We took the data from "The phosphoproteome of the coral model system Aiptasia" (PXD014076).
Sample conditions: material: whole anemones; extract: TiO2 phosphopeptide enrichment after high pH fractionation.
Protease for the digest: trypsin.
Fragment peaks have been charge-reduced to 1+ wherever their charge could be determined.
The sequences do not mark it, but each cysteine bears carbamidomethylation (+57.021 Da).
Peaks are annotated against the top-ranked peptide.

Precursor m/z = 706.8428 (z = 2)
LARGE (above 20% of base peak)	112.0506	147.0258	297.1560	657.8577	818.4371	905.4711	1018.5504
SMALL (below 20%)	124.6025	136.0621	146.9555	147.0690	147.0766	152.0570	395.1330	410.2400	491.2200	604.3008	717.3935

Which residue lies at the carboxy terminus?
Arginine (R).

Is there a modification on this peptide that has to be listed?
Yes, the following: phosphorylation on S1.

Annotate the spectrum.
491.2200 is y5; 604.3008 is y6; 717.3935 is y7; 818.4371 is y8; 905.4711 is y9; 1018.5504 is y10; 395.1330 is b3; 297.1560 is b3-H3PO4; 410.2400 is b4-H3PO4; 657.8577 is precursor-H3PO4++

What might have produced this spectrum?
  S[Phospho]LNISTIISGDGR, probability 0.99

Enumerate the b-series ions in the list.
b3.